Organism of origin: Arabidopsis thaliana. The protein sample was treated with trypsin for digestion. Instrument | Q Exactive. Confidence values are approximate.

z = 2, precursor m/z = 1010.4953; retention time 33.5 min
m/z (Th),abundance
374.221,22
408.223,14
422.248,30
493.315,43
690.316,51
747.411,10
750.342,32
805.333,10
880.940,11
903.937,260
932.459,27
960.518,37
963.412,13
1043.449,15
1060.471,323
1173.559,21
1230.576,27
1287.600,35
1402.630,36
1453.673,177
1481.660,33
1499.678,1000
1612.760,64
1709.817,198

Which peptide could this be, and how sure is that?
1. VGGPPLPS[+27.9949]GGLPGTDNSDQAR	0.90

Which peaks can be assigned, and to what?
1499.678 (y15); 1060.471 (y10); 903.937 (y18^2); 1709.817 (y17); 1612.760 (y16); 690.316 (y6); 960.518 (b11); 1402.630 (y14); 1287.600 (y13); 1481.660 (y15-18); 750.342 (y15^2); 1230.576 (y12); 932.459 (y19^2); 374.221 (y3); 1173.559 (y11); 1043.449 (y10-17); 408.223 (b5); 963.412 (y9)

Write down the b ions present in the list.
b5 and b11.

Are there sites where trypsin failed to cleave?
Count: 0.

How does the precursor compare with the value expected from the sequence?
Taking 1010.4901 as the calculated m/z, the error equals +5.1 ppm.

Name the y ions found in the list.
y3, y6, y9, y10, y11, y12, y13, y14, y15, y16, y17, y18 and y19.